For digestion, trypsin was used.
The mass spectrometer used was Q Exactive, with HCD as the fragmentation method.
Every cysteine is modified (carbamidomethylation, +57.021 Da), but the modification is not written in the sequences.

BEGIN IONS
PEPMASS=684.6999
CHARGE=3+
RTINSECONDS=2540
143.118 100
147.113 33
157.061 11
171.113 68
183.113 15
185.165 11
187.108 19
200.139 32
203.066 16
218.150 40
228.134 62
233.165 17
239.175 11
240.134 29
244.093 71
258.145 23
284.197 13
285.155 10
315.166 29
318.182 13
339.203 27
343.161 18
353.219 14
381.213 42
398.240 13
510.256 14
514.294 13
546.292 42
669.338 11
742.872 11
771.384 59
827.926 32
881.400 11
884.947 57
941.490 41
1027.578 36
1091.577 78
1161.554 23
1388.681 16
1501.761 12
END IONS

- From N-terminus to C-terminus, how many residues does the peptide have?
  18 residues long.

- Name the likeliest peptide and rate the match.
  AVINLGFIDRNESIEYAK
Confidence: secure
Could also be: none close

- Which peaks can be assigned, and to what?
  143.118 is a2, 147.113 is y1, 171.113 is b2, 200.139 is y2-18, 218.150 is y2, 228.134 is IN internal, 244.093 is NE internal, 284.197 is b3, 285.155 is NLG internal, 318.182 is LGF internal, 381.213 is y3, 398.240 is b4, 510.256 is y4, 669.338 is y11(2+), 742.872 is y12(2+), 771.384 is y13(2+), 827.926 is y14(2+), 884.947 is y15(2+), 941.490 is y16(2+)

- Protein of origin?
  Protein translocase subunit SecD (secD, A3DDV9, Acetivibrio thermocellus), residues 222 to 239.